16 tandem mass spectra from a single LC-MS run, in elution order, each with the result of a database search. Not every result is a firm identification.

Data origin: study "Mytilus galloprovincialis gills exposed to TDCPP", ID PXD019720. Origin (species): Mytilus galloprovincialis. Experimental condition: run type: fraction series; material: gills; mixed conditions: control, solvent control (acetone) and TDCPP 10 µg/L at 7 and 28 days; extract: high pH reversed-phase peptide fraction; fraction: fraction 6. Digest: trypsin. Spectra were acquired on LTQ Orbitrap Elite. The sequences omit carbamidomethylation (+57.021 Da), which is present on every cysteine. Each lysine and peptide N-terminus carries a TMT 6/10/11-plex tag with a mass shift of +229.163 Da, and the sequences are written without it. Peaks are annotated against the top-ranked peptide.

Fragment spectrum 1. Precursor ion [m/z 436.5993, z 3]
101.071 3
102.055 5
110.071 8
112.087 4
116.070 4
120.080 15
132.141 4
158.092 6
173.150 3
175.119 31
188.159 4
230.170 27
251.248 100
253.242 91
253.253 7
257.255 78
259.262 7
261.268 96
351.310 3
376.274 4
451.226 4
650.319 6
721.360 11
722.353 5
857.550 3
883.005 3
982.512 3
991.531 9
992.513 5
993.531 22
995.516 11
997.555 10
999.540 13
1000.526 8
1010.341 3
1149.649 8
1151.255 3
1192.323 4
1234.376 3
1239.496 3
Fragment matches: y1 +R = 175.119, y3 +FE = 451.226, y5 +AQ = 650.319, y6 +A = 721.360, b4 = 857.550, y1-NH3 = 158.092, imm. Q = 101.071, imm. E = 102.055, imm. R-NH3 = 112.087, imm. F = 120.080, whole tag = 230.170
Sequences that fit:
1. KAAQFER (prob. 90%)
Measured neutral mass: 1306.776 Da | Order taken from the database: A3-Q4, F5-E6

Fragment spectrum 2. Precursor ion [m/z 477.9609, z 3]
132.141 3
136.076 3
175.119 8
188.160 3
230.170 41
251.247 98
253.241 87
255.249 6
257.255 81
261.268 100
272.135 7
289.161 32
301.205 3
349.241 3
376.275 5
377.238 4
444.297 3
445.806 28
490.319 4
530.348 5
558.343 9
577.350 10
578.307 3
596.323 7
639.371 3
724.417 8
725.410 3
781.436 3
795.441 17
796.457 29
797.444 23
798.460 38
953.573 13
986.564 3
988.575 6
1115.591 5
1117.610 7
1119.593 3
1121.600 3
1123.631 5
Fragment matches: y1 +R = 175.119, y2 +N = 289.161, b1 +A = 301.205, b4 +SGI = 558.343, y2-NH3 = 272.135, a4 = 530.348, whole tag = 230.170
Sequences that fit:
1. ASGIIKDNR (prob. 90%)
Measured neutral mass: 1430.861 Da | Order taken from the database: S2-I4, I5-D7

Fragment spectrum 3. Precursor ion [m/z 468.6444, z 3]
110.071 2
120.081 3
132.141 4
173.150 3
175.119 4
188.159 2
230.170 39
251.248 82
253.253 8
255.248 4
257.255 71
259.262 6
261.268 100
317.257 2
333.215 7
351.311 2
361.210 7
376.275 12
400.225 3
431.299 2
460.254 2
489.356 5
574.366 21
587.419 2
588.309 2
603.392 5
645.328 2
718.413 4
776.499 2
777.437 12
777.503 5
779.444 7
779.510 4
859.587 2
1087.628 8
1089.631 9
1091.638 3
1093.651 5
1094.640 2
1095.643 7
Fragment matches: y1 +K = 376.275, y4 +IGG = 603.392, b1 +K = 587.419, whole tag = 230.170
Sequences that fit:
1. KVDIGGK (prob. 55%)
2. KVVGGEK (prob. 10%)
Another sequence also explains some of the peaks.
Measured neutral mass: 1402.911 Da

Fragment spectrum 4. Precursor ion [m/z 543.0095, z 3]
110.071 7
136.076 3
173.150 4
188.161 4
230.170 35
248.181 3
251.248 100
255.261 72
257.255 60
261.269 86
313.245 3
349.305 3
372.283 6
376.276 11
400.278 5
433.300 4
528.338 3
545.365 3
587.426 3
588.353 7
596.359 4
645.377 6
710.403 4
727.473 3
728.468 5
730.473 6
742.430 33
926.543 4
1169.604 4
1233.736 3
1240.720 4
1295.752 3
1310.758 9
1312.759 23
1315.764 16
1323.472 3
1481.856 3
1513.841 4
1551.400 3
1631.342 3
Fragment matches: y1 +K = 376.276, y3 +PD = 588.353, y4 +G = 645.377, y5 +P = 742.430, b2 +GL = 400.278, b3 +Q = 528.338, b8-H2O = 1233.736, a2 = 372.283, whole tag = 230.170
Sequences that fit:
1. GLQKPGPDK (prob. 90%)
Measured neutral mass: 1626.007 Da | Order taken from the database: G1-L2, P7-D8

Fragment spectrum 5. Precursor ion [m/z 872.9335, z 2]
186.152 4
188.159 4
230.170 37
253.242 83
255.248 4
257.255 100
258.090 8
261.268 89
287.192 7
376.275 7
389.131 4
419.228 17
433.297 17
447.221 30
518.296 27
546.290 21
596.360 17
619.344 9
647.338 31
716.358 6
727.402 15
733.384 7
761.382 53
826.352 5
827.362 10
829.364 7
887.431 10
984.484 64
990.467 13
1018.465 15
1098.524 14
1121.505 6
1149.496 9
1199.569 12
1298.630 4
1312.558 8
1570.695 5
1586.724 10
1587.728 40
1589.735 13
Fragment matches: y1 +K = 376.275, y2 +G = 433.297, y3 +Y = 596.360, y4 +M = 727.402, y5 +C = 887.431, y6 +P = 984.484, y7 +N = 1098.524, y8 +T = 1199.569, y9 +V = 1298.630, b1 +G = 287.192, b2 +C = 447.221, b3 +V = 546.290, b4 +T = 647.338, b5 +N = 761.382, b7 +PC = 1018.465, b8 +M = 1149.496, b9 +Y = 1312.558, a2 = 419.228, a3 = 518.296, a4 = 619.344, a5 = 733.384, a7 = 990.467, a8 = 1121.505, internal-PC = 258.090, internal-PCM = 389.131, whole tag = 230.170
Sequences that fit:
1. GCVTNPCMYGK (prob. 99%)
Measured neutral mass: 1743.852 Da | Order taken from the database: none

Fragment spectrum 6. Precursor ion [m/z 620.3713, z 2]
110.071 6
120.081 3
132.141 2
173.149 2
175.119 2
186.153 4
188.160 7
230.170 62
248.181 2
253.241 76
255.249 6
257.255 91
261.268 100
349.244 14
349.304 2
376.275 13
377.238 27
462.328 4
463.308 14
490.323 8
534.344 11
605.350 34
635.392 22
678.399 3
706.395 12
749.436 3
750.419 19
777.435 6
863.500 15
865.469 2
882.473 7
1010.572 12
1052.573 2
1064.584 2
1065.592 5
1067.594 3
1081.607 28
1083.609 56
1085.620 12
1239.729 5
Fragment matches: y1 +K = 376.275, y2 +S = 463.308, y3 +A = 534.344, y4 +T = 635.392, y5 +D = 750.419, y6 +I = 863.500, b1 +F = 377.238, b2 +I = 490.323, b3 +D = 605.350, b4 +T = 706.395, b5 +A = 777.435, a1 = 349.244, a2 = 462.328, a4 = 678.399, a5 = 749.436, prec = 1239.729, imm. F = 120.081, whole tag = 230.170
Sequences that fit:
1. FIDTASK (prob. 99%)
Measured neutral mass: 1238.728 Da | Order taken from the database: none

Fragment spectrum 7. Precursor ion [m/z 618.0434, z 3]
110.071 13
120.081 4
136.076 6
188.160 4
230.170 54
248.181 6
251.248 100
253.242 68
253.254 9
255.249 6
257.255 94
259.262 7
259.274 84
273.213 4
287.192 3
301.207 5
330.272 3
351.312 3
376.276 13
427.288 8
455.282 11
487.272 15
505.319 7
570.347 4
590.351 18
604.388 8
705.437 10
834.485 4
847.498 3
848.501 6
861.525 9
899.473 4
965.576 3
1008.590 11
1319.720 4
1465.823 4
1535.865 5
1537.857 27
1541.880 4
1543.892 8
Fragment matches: y1 +K = 376.276, y2 +E = 505.319, y3 +V = 604.388, y4 +T = 705.437, y6 +GV = 861.525, y7 +F = 1008.590, b1 +A = 301.207, b3 +AD = 487.272, a1 = 273.213, imm. F = 120.081, whole tag = 230.170
Sequences that fit:
1. AADKFGVTVEK (prob. 90%)
Measured neutral mass: 1851.108 Da | Order taken from the database: A2-D3, G6-V7

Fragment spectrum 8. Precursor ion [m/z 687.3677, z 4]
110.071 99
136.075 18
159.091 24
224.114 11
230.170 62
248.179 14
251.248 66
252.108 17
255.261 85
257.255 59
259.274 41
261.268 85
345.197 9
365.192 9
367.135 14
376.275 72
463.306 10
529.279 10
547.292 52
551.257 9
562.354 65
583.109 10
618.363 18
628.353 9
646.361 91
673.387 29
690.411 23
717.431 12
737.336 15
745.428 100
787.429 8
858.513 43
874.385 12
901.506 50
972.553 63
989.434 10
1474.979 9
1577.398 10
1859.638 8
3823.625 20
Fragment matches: y1 +K = 376.275, y2 +W = 562.354, y3 +Q = 690.411, y5 +PN = 901.506, b1 +D = 345.197, b3 +TT = 547.292, b4 +V = 646.361, b5 +V = 745.428, b6 +I = 858.513, b7 +N = 972.553, y3-NH3 = 673.387, y4-NH3 = 787.429, b3-H2O = 529.279, b4-H2O = 628.353, a4 = 618.363, a5 = 717.431, internal-NH-CO = 224.114, internal-NH = 252.108, internal-INH = 365.192, internal-HND = 367.135, imm. H = 110.071, imm. W = 159.091, whole tag = 230.170
Sequences that fit:
1. DTTVVINHWALHNDPNQWK (prob. 99%)
Measured neutral mass: 2745.442 Da | Order taken from the database: H8-D14, P15-N16

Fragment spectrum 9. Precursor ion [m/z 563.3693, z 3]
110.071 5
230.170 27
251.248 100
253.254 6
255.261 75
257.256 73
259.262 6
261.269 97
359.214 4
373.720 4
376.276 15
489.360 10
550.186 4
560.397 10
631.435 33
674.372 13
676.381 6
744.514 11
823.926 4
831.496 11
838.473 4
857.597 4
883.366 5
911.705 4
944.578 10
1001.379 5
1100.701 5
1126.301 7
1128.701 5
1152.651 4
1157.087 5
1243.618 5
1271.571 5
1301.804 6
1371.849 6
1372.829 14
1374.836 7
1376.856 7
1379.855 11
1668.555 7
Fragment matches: y1 +K = 376.276, y2 +L = 489.360, y3 +A = 560.397, y4 +A = 631.435, y5 +L = 744.514, y6 +I = 857.597, b1 +E = 359.214, b3 +KD = 831.496, b4 +I = 944.578, b6 +LA = 1128.701, a6 = 1100.701, whole tag = 230.170
Sequences that fit:
1. EKDILAALK (prob. 99%)
Measured neutral mass: 1687.086 Da | Order taken from the database: K2-D3

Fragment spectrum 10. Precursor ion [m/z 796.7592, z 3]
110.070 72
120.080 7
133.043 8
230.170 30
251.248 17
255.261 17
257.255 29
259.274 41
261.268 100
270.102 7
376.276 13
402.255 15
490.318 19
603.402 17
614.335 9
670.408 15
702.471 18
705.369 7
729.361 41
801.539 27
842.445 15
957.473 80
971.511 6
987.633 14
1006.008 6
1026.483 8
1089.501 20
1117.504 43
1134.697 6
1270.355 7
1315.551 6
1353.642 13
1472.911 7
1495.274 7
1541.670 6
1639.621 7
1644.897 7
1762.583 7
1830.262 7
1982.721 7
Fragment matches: y1 +K = 376.276, y2 +N = 490.318, y3 +I = 603.402, y4 +V = 702.471, y5 +V = 801.539, y7 +SV = 987.633, b2 +TA = 402.255, b4 +PD = 614.335, b5 +D = 729.361, b6 +I = 842.445, b7 +D = 957.473, b8 +C = 1117.504, a8 = 1089.501, imm. H = 110.070, imm. F = 120.080, imm. C(cam) = 133.043, whole tag = 230.170
Sequences that fit:
1. TAPDDIDCHFSVVVINK (prob. 99%)
Measured neutral mass: 2387.256 Da | Order taken from the database: T1-A2, P3-D4, H9-F10, S11-V12

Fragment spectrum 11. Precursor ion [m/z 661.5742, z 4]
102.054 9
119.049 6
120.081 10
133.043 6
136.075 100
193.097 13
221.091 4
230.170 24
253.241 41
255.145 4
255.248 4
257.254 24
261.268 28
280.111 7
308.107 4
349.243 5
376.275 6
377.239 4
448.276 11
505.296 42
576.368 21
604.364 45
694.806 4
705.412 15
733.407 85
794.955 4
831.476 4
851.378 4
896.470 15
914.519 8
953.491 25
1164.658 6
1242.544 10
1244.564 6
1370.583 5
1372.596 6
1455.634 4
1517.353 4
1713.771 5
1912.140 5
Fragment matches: y1 +K = 376.275, b1 +F = 377.239, b2 +A = 448.276, b3 +G = 505.296, b4 +V = 604.364, b5 +E = 733.407, b6 +Y = 896.470, b7 +G = 953.491, y6-NH3 = 914.519, a1 = 349.243, a4 = 576.368, a5 = 705.412, internal-YG-CO = 193.097, internal-YG = 221.091, internal-CF-CO = 280.111, internal-CF = 308.107, imm. E = 102.054, imm. F = 120.081, imm. C(cam) = 133.043, imm. Y = 136.075, whole tag = 230.170
Sequences that fit:
1. FAGVEYGYECFCGNDLRK (prob. 90%)
Measured neutral mass: 2642.268 Da | Order taken from the database: Y8-R17

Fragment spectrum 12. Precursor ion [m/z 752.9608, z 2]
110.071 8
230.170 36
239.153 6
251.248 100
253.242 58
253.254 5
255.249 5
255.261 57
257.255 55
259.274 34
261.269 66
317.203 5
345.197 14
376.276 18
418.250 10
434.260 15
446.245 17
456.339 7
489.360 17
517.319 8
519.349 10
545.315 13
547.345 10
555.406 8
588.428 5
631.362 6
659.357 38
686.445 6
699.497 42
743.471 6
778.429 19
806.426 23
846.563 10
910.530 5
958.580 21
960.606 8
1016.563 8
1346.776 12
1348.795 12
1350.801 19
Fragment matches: y1 +K = 376.276, y2 +L = 489.360, y4 +PI = 699.497, y5 +F = 846.563, y6 +N = 960.606, b1 +D = 345.197, b2 +T = 446.245, b3 +V = 545.315, b4 +N = 659.357, b5 +F = 806.426, b7 +PI = 1016.563, a1 = 317.203, a2 = 418.250, a3 = 517.319, a4 = 631.362, a5 = 778.429, whole tag = 230.170
Sequences that fit:
1. DTVNFPILK (prob. 99%)
Measured neutral mass: 1503.907 Da | Order taken from the database: P6-I7

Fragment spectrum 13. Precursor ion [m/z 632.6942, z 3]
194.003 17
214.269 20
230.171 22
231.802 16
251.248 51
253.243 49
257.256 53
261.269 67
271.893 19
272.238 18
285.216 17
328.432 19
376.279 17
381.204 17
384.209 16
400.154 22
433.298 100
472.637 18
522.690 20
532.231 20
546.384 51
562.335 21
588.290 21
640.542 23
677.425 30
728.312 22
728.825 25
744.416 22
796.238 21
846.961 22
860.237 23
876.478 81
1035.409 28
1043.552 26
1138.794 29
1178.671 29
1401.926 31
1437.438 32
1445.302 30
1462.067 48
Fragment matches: y1 +K = 376.279, y2 +G = 433.298, y3 +I = 546.384, y4 +M = 677.425, b5 = 876.478, b4-NH3 = 744.416, whole tag = 230.171
Sequences that fit:
1. RFLDDIETMIGK (prob. 90%)
Measured neutral mass: 1895.061 Da | Order taken from the database: R1-D5, I6-T8

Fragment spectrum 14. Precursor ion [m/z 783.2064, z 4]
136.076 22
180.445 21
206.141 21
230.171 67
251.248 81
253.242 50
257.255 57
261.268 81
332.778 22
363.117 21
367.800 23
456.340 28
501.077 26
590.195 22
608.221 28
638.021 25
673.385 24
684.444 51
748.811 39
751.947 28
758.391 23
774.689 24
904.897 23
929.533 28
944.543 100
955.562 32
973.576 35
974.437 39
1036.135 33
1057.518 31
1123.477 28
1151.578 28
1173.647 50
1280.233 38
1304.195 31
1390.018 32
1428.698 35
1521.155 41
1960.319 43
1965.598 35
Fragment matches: y6 = 944.543, y12^2 = 929.533, b2 +IL = 456.340, b4 +LD = 684.444, b7 +STT = 973.576, b9 +AE = 1173.647, b7-H2O = 955.562, whole tag = 230.171
Sequences that fit:
1. ILLDSTTAEVTLENVKPGEWVK (prob. 90%)
Measured neutral mass: 3128.796 Da | Order taken from the database: I1-L2, L3-D4, S5-T7, A8-E9, T11-K16, P17-K22

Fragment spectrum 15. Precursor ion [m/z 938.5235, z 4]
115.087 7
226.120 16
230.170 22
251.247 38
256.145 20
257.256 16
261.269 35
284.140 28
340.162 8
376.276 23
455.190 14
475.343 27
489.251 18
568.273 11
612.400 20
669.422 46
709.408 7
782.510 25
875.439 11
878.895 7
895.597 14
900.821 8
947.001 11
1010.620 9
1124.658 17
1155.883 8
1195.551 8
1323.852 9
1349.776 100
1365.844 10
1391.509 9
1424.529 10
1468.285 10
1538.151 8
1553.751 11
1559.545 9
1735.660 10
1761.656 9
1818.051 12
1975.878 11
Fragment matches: y1 +K = 376.276, y2 +V = 475.343, y3 +H = 612.400, y4 +G = 669.422, y5 +L = 782.510, y6 +L = 895.597, y7 +D = 1010.620, y8 +N = 1124.658, y10 +PQ = 1349.776, b3 +SGD = 489.251, b10 = 1553.751, b13^2 +ILL = 947.001, internal-PQ = 226.120, internal-PW-CO = 256.145, internal-PW = 284.140, internal-PQN = 340.162, internal-PQND = 455.190, internal-PQNDL = 568.273, whole tag = 230.170
Sequences that fit:
1. SGDYEKEDGNILLLPWLPQNDLLGHVK (prob. 90%)
Measured neutral mass: 3750.065 Da | Order taken from the database: S1-D3, Y4-N10, L14-L17, P18-Q19

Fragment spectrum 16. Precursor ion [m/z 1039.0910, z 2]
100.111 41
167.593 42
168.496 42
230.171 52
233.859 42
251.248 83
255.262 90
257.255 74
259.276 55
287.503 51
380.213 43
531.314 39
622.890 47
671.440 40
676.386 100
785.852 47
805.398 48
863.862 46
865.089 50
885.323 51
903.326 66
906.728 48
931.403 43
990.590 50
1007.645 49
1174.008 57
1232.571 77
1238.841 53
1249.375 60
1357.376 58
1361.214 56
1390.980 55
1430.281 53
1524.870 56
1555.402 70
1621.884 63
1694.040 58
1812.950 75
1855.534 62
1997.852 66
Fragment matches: b4 = 676.386, y4-H2O = 671.440, whole tag = 230.171
Sequences that fit:
1. VEAFIAGWGLDEALK (prob. 60%)
Measured neutral mass: 2076.167 Da